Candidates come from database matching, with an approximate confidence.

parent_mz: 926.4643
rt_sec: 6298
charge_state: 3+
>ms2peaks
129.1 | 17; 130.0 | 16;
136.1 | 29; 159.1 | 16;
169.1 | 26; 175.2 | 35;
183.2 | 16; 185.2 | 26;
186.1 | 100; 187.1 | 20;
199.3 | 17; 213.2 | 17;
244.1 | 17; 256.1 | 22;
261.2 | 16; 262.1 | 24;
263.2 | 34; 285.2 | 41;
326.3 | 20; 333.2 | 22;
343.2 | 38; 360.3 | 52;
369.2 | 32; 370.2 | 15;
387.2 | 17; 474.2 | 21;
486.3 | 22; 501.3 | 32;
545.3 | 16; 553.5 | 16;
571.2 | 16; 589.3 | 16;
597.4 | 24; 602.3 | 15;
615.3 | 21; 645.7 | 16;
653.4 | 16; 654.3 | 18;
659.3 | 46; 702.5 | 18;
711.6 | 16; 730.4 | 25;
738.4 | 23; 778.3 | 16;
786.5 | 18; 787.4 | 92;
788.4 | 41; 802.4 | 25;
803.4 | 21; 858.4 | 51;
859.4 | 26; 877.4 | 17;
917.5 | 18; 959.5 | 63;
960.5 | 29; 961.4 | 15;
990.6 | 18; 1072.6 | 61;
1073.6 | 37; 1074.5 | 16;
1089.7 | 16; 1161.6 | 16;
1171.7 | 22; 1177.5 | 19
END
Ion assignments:
ion	m/z
y1+	175.2
y3+	343.2
y4+	474.2
y5+	602.3
y6+	659.3
y7+	730.4
y8+	787.4
y9+	858.4
y10+	959.5
y11+	1072.6
y12+	1171.7
b2+	186.1
b3+	285.2
b8+	786.5
b11+	1177.5
b13++	711.6
y3-NH3+	326.3
b2-NH3+	169.1
b13-H2O++	702.5
imm(Y)	136.1
y8+ iso1	788.4
y9+ iso1	859.4
y11+ iso1	1073.6
Best hit: ANVPASM(+15.99)VEYVIMGQVLTAGAGQMPAR
P(correct): 75%
Could also be: ANVPASMVEYVIM(+15.99)GQVLTAGAGQMPAR (25%)
Localization is not certain.

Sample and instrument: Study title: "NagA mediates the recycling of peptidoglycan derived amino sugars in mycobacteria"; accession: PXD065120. Taxon: Mycolicibacterium smegmatis. Recorded for this sample: material: whole cells; medium: Middlebrook 7H9; time: mid-exponential phase (OD600 0.8); genotype: nagA deletion mutant. The protein sample was treated with trypsin for digestion. Which instrument? Orbitrap Fusion. Fragments were measured at unit resolution, so match them within 0.5 m/z.